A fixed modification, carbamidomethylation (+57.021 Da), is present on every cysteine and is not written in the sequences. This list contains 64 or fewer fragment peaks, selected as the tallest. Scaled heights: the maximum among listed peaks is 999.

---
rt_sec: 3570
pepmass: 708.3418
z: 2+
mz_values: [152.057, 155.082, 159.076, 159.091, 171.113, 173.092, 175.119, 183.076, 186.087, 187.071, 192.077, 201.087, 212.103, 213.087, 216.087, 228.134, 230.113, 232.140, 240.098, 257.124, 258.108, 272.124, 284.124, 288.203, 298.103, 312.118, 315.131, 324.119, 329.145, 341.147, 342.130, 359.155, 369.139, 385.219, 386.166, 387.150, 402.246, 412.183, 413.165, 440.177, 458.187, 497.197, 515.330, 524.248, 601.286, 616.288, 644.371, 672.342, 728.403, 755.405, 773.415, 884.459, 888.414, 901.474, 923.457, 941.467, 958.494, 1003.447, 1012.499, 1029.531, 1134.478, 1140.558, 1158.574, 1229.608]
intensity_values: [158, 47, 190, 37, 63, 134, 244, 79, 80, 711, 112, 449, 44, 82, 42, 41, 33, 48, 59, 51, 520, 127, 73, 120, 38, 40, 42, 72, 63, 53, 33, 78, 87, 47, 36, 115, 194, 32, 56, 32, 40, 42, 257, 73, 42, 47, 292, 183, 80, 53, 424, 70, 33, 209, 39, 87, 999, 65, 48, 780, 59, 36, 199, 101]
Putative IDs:
- GEAEAGQEELNIR [confident, 99%]
Precursor error: +0.1 ppm
Explained intensity: 80%
Cleavages seen: 11 of 12
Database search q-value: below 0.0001
Protein match: Gamma-glutamylisopropylamide synthetase, putative (SPO2607, Q5LQ88)
Order not fixed by the main ion series: G1-E2
Peak labels: 958.494 [y8], 1029.531 [y9], 187.071 [b2], 258.108 [b3], 201.087 [int. EA], 773.415 [y6], 644.371 [y5], 515.330 [y4], 175.119 [y1], 901.474 [y7], 1158.574 [y10], 402.246 [y3], 159.076 [a2], 173.092 [int. EA-CO], 272.124 [int. AEA], 288.203 [y2], 387.150 [b4], 1229.608 [y11], 941.467 [y8-NH3], 369.139 [b4-H2O], 186.087 [int. GQ], 183.076 [int. EA-H2O], 359.155 [a4], 329.145 [int. AEAG], 240.098 [b3-H2O], 755.405 [y6-H2O], 257.124 [int. AGQ], 1012.499 [y9-NH3], 385.219 [y3-NH3], 315.131 [int. GQE], 497.197 [b6-H2O], 228.134 [int. LN], 458.187 [b5], 1140.558 [y10-H2O], 386.166 [int. EAGQ], 230.113 [a3], 440.177 [b5-H2O]
Likely also present: VALMDTDPQGSAGR [z=2] - 171.113 [b2], 232.140 [y2], 672.342 [y7], 888.414 [y9], 1003.447 [y10], 1134.478 [y11]

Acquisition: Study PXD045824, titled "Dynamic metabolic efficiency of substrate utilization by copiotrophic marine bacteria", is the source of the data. Species listed for the study: Alteromonas macleodii and Ruegeria pomeroyi DSS-3. Sample details: strain: DSS-3; material: cells; medium: glucose + acetate. Digestion enzyme: trypsin. Spectra from Orbitrap Fusion.